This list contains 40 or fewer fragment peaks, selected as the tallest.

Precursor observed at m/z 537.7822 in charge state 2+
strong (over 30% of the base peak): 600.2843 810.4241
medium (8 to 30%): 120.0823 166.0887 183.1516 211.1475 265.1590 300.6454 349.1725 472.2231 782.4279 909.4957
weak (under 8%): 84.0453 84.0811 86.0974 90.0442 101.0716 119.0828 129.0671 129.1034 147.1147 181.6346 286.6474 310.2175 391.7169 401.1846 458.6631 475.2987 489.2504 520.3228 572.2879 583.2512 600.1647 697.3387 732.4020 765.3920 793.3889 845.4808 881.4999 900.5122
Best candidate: REDAQPLVF, probability 0.99
Formula: C48H75N13O15
Monoisotopic mass: 1073.5506 Da
Explained intensity: 89%
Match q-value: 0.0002
Order not shown by the fragments: R1-D3
Peak annotations:
84.0453 imm(E-H2O)
86.0974 imm(L/I)
101.0716 imm(Q)
120.0823 imm(F)
166.0887 y1
183.1516 PL-CO internal
211.1475 PL internal
265.1590 y2
300.6454 b5 2+
310.2175 PLV internal
349.1725 b6 2+
401.1846 b3
472.2231 b4
475.2987 y4
572.2879 a5
583.2512 b5-NH3
600.2843 b5
697.3387 b6
782.4279 a7
810.4241 b7
881.4999 a8
909.4957 b8

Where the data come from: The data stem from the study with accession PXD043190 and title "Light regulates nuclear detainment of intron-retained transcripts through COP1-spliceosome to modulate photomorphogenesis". Sample source (organism): Arabidopsis thaliana. Sample conditions: genotype: DCS2 overexpression (YFP tag); treatment: immunoprecipitation bait DCS2 (YFP tag). Proteins were cut into peptides with trypsin. Acquisition: HCD on Orbitrap Fusion.